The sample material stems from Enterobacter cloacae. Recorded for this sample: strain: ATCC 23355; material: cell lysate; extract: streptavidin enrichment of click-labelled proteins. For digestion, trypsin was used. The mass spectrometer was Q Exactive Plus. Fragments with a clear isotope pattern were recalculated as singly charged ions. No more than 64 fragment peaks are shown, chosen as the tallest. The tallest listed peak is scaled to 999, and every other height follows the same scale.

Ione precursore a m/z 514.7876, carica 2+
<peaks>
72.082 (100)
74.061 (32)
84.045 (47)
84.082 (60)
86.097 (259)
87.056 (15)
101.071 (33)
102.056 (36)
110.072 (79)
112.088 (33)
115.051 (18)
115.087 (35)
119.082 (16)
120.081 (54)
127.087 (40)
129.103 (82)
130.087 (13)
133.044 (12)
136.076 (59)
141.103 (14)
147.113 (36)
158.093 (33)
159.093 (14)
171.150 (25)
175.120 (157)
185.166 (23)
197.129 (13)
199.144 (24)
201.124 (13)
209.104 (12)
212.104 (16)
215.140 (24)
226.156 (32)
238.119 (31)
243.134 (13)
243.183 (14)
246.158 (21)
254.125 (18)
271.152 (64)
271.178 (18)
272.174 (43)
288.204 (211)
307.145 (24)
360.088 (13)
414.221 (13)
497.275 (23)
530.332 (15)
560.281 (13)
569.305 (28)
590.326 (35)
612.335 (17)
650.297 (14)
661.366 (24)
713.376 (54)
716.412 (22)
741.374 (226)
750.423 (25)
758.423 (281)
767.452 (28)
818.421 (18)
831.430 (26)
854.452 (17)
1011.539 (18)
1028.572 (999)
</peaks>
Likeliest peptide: GGRPMIEIR 0.99
Modified residues: none | Chemical formula: C43H77N15O12S | Cleavages seen: 7 of 8 | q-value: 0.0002 | Source protein: Selenide, water dikinase (selD, A0A330GBC3) | Protein's organism: Enterobacter cloacae | Order not fixed by the main ion series: none
Fragment ions: 175.120 y(1), 288.204 y(2), 530.332 y(4), 661.366 y(5), 758.423 y(6), 115.051 b(2), 271.152 b(3), 612.335 b(6), 741.374 b(7), 854.452 b(8), 158.093 y(1)-NH3, 271.178 y(2)-NH3, 254.125 b(3)-NH3, 87.056 a(2), 713.376 a(7), 1028.572 precursor, 84.045 E-H2O immonium, 86.097 L/I immonium, 102.056 E immonium, 112.088 R-NH3 immonium